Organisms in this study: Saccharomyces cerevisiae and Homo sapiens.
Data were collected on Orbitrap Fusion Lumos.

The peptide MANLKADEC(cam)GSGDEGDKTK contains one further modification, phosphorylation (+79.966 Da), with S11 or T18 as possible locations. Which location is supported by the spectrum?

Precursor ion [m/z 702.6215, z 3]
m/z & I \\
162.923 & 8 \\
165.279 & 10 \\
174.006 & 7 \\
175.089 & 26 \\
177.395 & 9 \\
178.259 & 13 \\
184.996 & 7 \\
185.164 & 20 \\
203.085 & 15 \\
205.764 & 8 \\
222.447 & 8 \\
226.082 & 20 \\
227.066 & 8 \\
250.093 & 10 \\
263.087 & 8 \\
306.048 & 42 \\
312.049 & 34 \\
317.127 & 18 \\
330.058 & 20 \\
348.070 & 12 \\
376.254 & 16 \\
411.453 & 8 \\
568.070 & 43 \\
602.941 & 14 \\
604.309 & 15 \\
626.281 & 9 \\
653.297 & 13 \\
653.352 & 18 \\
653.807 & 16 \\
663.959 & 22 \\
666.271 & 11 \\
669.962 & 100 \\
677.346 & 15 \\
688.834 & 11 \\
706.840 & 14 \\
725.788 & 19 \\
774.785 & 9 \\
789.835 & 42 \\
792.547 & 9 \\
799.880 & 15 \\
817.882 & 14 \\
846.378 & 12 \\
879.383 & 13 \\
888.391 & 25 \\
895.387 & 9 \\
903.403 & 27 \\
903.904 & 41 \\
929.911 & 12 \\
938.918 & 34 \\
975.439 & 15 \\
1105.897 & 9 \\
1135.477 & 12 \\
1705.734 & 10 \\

A fit to y(3) at 376.254 and y(6) at 677.346 is obtained with S11 and not with T18. The modification is placed on S11, which gives MANLKADEC(cam)GS(ph)GDEGDKTK.

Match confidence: secure, 99%
Fragment assignments:
| m/z | ion |
|---|---|
| 175.089 | a(2) |
| 203.085 | b(2) |
| 317.127 | b(3) |
| 376.254 | y(3) |
| 666.271 | b(13)-H3PO4(2+) |
| 669.962 | precursor-H3PO4(3+) |
| 677.346 | y(6) |
| 725.788 | y(14)-H3PO4(2+) |
| 774.785 | y(14)(2+) |
| 789.835 | y(15)-H3PO4(2+) |
| 846.378 | y(16)-H3PO4(2+) |
| 903.403 | y(17)-H3PO4(2+) |
| 903.904 | y(17)-H3PO4(2+) 13C |
| 938.918 | y(18)-H3PO4(2+) |
| 975.439 | y(10)-H3PO4 |
| 1135.477 | y(11)-H3PO4 |